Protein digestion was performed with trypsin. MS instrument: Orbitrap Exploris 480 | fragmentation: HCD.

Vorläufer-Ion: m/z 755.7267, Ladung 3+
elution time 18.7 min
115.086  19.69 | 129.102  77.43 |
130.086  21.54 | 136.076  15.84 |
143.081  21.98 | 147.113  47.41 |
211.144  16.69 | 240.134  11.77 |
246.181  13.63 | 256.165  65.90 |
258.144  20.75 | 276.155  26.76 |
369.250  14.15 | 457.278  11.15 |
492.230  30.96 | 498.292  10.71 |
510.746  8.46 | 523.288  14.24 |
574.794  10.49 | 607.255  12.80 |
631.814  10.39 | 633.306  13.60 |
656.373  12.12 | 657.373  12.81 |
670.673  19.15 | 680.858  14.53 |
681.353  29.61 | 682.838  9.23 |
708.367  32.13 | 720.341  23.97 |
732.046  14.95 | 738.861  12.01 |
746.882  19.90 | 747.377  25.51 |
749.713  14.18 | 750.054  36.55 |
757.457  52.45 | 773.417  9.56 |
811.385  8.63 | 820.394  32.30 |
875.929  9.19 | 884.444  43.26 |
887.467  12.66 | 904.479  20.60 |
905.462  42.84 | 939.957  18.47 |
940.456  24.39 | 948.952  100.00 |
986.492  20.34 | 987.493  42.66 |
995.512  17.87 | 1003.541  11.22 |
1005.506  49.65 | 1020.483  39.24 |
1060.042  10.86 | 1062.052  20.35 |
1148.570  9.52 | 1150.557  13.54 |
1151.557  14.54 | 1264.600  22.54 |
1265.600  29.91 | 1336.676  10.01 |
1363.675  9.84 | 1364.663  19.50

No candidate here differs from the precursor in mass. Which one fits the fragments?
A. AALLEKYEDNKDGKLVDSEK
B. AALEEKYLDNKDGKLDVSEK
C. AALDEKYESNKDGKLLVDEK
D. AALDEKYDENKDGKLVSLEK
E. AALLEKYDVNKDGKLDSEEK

AALLEKYDVNKDGKLDSEEK (E). Matched b and y ions by option: 14 for A, 8 for B, 8 for C, 8 for D and 27 for E.

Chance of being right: 99%
Fragment ions: y_1-H2O 129.102; b_3 256.165; y_17^2+ 1005.506; y_1 147.113; y_15^2+ 884.444; y_8 905.462; y_9 1020.483; parent-NH3^3+ 750.054; y_14^2+ 820.394; y_18^3+ 708.367; y_4 492.230; y_12^2+ 681.353; y_2 276.155; y_16-NH3^2+ 940.456; y_6 720.341; b_2 143.081; y_1-NH3 130.086; y_2-H2O 258.144; b_8 904.479; y_18^2+ 1062.052; a_2 115.086; y_17^3+ 670.673; y_16-H2O^2+ 939.957; b_18^2+ 995.512; imm. Y 136.076; y_19^3+ 732.046; b_12^2+ 680.858; b_4 369.250; y_5 607.255; b_16^2+ 887.467; y_13^2+ 738.861; b_9 1003.541; b_5 498.292; y_10^2+ 574.794; y_11^2+ 631.814; b_14^2+ 773.417; y_10 1148.570; y_15-NH3^2+ 875.929; y_14-H2O^2+ 811.385; y_9^2+ 510.746